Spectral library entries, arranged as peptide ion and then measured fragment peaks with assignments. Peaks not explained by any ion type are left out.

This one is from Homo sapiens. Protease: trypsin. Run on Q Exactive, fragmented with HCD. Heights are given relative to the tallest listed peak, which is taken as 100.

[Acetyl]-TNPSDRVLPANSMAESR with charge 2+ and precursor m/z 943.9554
(158.092, 11) "y1-NH3"; (169.097, 10) "PA internal"; (175.119, 44) "y1"; (240.098, 12) "b2-H2O"
(245.124, 9) "y2-NH3"; (262.151, 88) "y2"; (283.139, 10) "PAN internal"; (300.118, 10) "PSD internal"
(665.848, 48) "y12^2"; (815.404, 17) "y15^2"; (925.475, 44) "b8"; (934.948, 16) "p-H2O^2"
(962.436, 100) "y9"; (1075.515, 23) "y10"; (1174.585, 16) "y11"; (1207.599, 15) "b11"
How sure: 99%